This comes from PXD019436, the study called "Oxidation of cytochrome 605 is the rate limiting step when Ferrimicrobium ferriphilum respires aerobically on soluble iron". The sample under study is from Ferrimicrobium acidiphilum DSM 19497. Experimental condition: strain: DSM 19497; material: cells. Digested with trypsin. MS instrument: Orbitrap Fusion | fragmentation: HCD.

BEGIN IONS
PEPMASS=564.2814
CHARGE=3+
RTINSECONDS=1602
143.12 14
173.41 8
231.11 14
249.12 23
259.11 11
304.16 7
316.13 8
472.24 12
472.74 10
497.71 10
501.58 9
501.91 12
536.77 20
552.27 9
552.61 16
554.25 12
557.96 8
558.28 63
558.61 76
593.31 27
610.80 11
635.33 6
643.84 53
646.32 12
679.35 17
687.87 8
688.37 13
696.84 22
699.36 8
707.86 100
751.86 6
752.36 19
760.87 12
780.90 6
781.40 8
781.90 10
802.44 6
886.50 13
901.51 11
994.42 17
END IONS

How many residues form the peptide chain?
Length: 14 residues.

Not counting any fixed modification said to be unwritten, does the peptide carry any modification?
No, there is none to report.

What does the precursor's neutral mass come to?
1689.822 Da, where the mass equals 3 times (m/z − 1.00728).

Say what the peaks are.
304.16 [y2], 472.74 [y7(2+)], 536.77 [y8(2+)], 593.31 [y9(2+)], 643.84 [y10(2+)], 679.35 [y11(2+)], 707.86 [y12(2+)], 472.24 [y12(3+)], 781.40 [y13(2+)], 635.33 [y10-NH3(2+)], 259.11 [b2-H2O], 316.13 [b3-H2O], 249.12 [a2], 558.28 [p-H2O(3+)], 558.61 [p-H2O(3+) iso1]

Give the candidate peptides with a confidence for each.
EFGATLQHAFREER
Est. probability: 99%